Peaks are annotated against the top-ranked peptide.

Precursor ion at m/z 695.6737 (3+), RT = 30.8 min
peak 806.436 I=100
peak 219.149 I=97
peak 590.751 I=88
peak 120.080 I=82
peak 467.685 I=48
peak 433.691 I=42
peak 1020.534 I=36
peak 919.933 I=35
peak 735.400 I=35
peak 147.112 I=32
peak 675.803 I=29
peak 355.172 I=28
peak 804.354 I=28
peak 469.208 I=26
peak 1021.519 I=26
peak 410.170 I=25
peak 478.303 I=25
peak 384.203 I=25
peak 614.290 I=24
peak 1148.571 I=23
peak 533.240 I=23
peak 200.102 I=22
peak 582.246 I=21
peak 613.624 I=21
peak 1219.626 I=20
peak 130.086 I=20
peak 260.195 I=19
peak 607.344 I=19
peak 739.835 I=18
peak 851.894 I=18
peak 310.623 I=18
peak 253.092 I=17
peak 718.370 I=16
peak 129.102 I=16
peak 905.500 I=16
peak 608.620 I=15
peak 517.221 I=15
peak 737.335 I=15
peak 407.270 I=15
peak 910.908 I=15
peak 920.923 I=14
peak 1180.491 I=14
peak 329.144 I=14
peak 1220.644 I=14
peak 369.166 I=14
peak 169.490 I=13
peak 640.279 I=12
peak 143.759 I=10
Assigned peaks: 120.080 is imm(F), 129.102 is y1-H2O, 130.086 is y1-NH3, 147.112 is y1, 200.102 is internal-AQ, 219.149 is a2, 253.092 is internal-HD, 260.195 is y2, 329.144 is internal-EAQ, 369.166 is b6++, 384.203 is b3, 407.270 is y3, 433.691 is b7++, 469.208 is b8++, 478.303 is y4, 533.240 is b9++, 582.246 is b10-NH3++, 590.751 is b10++, 607.344 is y5, 613.624 is y16+++, 640.279 is b11++, 675.803 is b12++, 718.370 is y6-NH3, 735.400 is y6, 737.335 is b6, 739.835 is b13++, 804.354 is b14++, 806.436 is y7, 905.500 is y8, 919.933 is y16++, 1020.534 is y9, 1148.571 is y10, 1180.491 is b10, 1219.626 is y11
Proposed sequence: FVHDTHEAQDVAQEAFIK
How sure: 99%
Bonds covered: 14 of 17

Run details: The proteins were cleaved with trypsin. Recorded with HCD fragmentation (instrument: Orbitrap Exploris 480).